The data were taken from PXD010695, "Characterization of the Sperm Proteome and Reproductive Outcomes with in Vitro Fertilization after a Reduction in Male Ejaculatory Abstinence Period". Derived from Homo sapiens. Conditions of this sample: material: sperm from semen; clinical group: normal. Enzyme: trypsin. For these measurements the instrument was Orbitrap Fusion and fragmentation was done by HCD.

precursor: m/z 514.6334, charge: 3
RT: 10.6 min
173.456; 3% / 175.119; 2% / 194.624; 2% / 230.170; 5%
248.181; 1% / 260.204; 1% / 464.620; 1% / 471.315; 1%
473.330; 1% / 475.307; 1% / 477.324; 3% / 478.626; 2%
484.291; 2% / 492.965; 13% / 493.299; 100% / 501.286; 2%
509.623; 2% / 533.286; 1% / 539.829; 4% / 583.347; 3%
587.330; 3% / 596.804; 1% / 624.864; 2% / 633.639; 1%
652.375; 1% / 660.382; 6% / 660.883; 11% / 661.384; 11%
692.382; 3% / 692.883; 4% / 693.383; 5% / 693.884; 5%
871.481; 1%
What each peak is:
477.324  y2 +TK[+229.1629]
475.307  y4 2+ +K[+229.1629]D
539.829  y5 2+ +E
583.347  y6 2+ +S
533.286  b5 2+
493.299  parent-CH4SO 3+
230.170  intact tag
ID: [+229.1629]-M[+15.9949]SEK[+229.1629]DTK[+229.1629]
Est. probability: 0.90
Not ruled out: none
Molecular formula: C57[13C]12H119N12[15N]3O21S; Precursor error: +2.9 ppm; Bond coverage: 4 of 6; Precursor neutral mass: 1540.878 Da